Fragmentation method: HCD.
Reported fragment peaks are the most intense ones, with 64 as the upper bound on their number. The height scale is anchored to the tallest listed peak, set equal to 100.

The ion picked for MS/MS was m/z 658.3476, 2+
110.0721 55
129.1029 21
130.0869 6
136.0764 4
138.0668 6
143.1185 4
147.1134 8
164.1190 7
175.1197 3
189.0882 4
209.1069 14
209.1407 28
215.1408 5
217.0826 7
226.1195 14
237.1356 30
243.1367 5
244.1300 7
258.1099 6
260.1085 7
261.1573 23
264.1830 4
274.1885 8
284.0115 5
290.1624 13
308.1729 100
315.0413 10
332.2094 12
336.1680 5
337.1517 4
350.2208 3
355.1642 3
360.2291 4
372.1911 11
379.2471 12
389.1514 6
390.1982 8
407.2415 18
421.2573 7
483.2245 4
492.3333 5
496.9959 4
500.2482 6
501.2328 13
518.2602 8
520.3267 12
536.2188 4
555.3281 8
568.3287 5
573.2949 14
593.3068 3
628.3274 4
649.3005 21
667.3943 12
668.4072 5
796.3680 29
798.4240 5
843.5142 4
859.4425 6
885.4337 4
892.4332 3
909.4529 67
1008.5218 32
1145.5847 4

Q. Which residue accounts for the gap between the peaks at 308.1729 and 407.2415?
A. The two peaks differ by 99.0686; this matches valine (V), residue mass 99.0684.

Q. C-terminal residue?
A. Lysine, written K.

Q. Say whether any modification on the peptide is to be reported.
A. The answer is no.

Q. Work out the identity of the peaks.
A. immonium H 110.0721, y1-H2O 129.1029, y1-NH3 130.0869, a2 143.1185, y1 147.1134, internal HV-CO 209.1407, internal HV 237.1356, y2-NH3 244.1300, internal QE 258.1099, internal MQ 260.1085, y2 261.1573, b3-H2O 290.1624, b3 308.1729, internal HVL 350.2208, internal VLF 360.2291, y3-H2O 372.1911, a4 379.2471, internal MQE 389.1514, y3 390.1982, b4 407.2415, internal AHVL 421.2573, a5 492.3333, y4-H2O 500.2482, y4-NH3 501.2328, y4 518.2602, b5 520.3267, internal FMQE 536.2188, y9++ 573.2949, y5 649.3005, b6 667.3943, y6 796.3680, y7-NH3 892.4332, y7 909.4529, y8 1008.5218, y9 1145.5847

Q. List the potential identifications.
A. VAHVLFMQENK, firm

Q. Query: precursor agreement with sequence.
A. The expected m/z is 658.3450, making the error +4.0 ppm.

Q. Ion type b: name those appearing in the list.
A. b3, b4, b5 and b6.

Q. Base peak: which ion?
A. m/z 308.1729 is due to b3, that is, the first 3 residues (VAH), charge 1+.